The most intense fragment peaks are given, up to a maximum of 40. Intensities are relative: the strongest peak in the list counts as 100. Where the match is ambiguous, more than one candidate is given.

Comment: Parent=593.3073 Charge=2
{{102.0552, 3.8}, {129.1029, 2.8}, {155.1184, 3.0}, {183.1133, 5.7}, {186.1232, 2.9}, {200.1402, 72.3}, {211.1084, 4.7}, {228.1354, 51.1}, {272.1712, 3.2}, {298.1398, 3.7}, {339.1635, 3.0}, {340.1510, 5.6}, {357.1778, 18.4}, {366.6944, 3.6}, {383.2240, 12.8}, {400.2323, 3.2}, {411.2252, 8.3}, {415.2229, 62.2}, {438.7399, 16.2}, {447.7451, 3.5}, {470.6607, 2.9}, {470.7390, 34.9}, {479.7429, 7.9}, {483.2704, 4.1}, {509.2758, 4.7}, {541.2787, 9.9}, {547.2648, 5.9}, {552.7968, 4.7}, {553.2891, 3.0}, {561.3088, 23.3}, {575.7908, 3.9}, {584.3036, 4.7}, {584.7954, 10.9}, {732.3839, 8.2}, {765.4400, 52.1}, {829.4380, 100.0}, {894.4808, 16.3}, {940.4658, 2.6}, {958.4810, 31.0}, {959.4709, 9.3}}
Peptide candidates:
  NIEPGKM[Oxidation]QPR (confidence 0.99)
PTMs: oxidation on M7; Calculated monoisotopic mass: 1184.5972 Da; Cleavages seen: 6 of 9; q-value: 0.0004; From protein: Glycolate oxidase iron-sulfur subunit (SAMN02745219_02945, A0A1M6KQL2); Position in protein: 135-144; Observed mass: 1184.600 Da; Order not fixed by the main ion series: N1-I2, G5-K6, P9-R10
Annotated peaks: 102.0552 = E immonium, 186.1232 = internal-GK, 200.1402 = a2, 211.1084 = b2-NH3, 228.1354 = b2, 272.1712 = y2, 339.1635 = b3-H2O, 340.1510 = b3-NH3, 357.1778 = b3, 366.6944 = y6^2, 383.2240 = y7-CH4SO^2, 400.2323 = y3, 415.2229 = y7^2, 447.7451 = y8-CH4SO^2, 470.7390 = y8-H2O^2, 479.7429 = y8^2, 483.2704 = y4-CH4SO, 547.2648 = y4, 561.3088 = parent-CH4SO^2, 584.3036 = parent-H2O^2, 584.7954 = parent-NH3^2, 732.3839 = y6, 765.4400 = y7-CH4SO, 829.4380 = y7, 894.4808 = y8-CH4SO, 940.4658 = y8-H2O, 958.4810 = y8

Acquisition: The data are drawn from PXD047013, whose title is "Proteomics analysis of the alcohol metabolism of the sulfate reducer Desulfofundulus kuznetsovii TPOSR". Sample species: Desulfofundulus sp. TPOSR. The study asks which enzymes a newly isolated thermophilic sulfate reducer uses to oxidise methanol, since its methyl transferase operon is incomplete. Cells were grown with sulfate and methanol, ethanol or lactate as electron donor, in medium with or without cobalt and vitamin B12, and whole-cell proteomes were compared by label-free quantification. For digestion, trypsin was used. How were the spectra acquired? On Orbitrap Exploris 480, using HCD.